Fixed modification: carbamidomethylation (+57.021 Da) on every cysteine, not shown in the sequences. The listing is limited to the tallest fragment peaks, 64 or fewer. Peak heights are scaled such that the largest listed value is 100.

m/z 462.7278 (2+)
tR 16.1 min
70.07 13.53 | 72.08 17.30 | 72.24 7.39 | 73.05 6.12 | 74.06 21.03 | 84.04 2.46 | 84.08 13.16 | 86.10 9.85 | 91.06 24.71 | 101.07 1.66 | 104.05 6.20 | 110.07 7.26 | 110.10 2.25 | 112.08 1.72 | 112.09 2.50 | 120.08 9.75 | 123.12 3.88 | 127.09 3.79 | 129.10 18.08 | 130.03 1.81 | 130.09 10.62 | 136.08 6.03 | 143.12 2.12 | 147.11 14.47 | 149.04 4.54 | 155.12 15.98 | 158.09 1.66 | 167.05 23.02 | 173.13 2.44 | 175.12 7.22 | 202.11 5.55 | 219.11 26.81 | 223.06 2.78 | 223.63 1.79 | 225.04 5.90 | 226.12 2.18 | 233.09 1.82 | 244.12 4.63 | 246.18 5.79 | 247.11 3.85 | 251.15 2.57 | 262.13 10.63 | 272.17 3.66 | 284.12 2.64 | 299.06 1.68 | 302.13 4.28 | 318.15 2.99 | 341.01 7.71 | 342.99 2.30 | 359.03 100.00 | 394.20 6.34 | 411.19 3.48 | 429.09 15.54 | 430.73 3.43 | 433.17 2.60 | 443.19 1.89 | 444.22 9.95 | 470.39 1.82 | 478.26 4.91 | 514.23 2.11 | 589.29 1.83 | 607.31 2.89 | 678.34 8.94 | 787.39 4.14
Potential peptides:
- M[+15.9949]VAETMVK, 99%
Mods: oxidation on M1; Molecular formula: C38H69N9O13S2; Precursor error: -4.9 ppm; Explained intensity: 33%; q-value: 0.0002; Protein: Penicillin-binding protein activator LpoB (NITMOv2_3177, A0A0K2GF46); Order not shown by the fragments: M1-V2, T5-M6
Peak annotations: V immonium (72.08), T immonium (74.06), E-H2O immonium (84.04), K-NH3 immonium (84.08), M immonium (104.05), y1-H2O (129.10), y1-NH3 (130.09), y1 (147.11), a2 (219.11), y2 (246.18), b2 (247.11), internal-AET-H2O (284.12), internal-AET (302.13), b3 (318.15), precursor-CH4SO++ (430.73), internal-AETM (433.17), y4 (478.26), y5-H2O (589.29), y5 (607.31), y6 (678.34)

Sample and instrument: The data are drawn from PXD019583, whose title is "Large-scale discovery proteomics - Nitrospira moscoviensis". The sample originates from Nitrospira moscoviensis. Cleavage enzyme: trypsin. Spectra were acquired on Q Exactive.